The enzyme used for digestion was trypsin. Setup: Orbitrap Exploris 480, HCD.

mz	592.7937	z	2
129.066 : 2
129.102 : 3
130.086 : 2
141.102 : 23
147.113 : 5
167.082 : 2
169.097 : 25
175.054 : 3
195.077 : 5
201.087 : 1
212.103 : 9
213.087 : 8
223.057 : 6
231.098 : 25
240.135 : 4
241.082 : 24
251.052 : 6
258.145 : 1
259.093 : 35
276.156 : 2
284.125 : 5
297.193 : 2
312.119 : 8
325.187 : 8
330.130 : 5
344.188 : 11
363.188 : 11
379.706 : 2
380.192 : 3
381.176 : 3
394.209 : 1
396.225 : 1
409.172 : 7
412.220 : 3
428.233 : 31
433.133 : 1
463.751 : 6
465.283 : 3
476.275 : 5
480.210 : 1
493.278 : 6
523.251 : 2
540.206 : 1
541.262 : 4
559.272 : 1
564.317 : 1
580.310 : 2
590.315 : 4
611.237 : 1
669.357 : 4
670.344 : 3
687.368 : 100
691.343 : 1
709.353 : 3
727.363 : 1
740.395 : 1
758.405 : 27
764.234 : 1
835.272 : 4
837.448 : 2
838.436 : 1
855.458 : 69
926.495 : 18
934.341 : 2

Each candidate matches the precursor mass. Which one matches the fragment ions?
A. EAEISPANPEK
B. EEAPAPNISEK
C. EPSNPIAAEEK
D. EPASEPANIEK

Choice B (EEAPAPNISEK).

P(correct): 0.99
Fragment ions: y(1)-H2O = 129.10, y(1)-NH3 = 130.09, internal AP-CO = 141.10, y(1) = 147.11, internal AP = 169.10, internal EA = 201.09, internal PN = 212.10, a(2) = 231.10, internal APA = 240.14, b(2)-H2O = 241.08, y(2)-H2O = 258.15, b(2) = 259.09, y(2) = 276.16, b(3)-H2O = 312.12, internal PNI = 325.19, b(3) = 330.13, y(6)^2 = 344.19, y(3) = 363.19, y(7)^2 = 379.71, internal PAPN = 380.19, internal APNI = 396.23, b(4)-H2O = 409.17, internal PNIS = 412.22, y(8)^2 = 428.23, y(9)^2 = 463.75, y(4) = 476.28, b(5)-H2O = 480.21, internal PAPNI = 493.28, internal PNISE = 541.26, internal PAPNIS = 580.31, y(5) = 590.32, y(6)-H2O = 669.36, y(6)-NH3 = 670.34, y(6) = 687.37, y(7)-H2O = 740.40, y(7) = 758.41, y(8)-H2O = 837.45, y(8)-NH3 = 838.44, y(8) = 855.46, y(9) = 926.50